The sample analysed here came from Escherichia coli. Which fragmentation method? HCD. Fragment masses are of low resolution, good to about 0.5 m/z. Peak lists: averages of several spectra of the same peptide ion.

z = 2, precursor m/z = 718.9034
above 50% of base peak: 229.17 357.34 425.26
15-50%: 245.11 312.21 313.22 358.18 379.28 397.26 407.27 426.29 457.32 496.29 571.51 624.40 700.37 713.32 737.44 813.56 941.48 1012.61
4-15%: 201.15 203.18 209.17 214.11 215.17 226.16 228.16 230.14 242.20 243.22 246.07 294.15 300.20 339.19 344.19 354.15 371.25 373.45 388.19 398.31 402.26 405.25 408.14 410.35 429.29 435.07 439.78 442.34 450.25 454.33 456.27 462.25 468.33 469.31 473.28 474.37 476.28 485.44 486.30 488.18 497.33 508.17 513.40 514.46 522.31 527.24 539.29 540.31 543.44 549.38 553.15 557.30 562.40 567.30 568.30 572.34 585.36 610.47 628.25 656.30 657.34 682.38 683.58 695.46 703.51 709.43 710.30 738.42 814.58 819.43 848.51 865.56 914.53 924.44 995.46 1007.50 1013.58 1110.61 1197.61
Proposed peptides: {"Q(pyro)VTIAQLEDVKPL": "confident"}
PTMs: cyclisation to pyroglutamate on Q1
Monoisotopic mass: 1435.7922 Da
Explained intensity: 47%
Bonds covered: 9 of 12
From protein: High-affinity zinc uptake system protein ZnuA (znuA, P39172)
Protein positions: 101-113
Organism: Escherichia coli
Matched peaks:
229.17 → y2
425.26 → b4
357.34 → y3
496.29 → b5
397.26 → a4
1012.61 → y9
312.21 → b3
407.27 → b4-H2O
737.44 → b7
813.56 → y7
426.29 → b4 isotope
700.37 → y6
624.40 → b6
571.51 → y5
941.48 → y8
456.27 → y4
468.33 → a5
1013.58 → y9 isotope
814.58 → y7 isotope
682.38 → y6-H2O
572.34 → y5 isotope
738.42 → b7 isotope
294.15 → b3-H2O
408.14 → b4-H2O isotope
497.33 → b5 isotope
462.25 → y8-H2O(2+)
848.51 → b8-H2O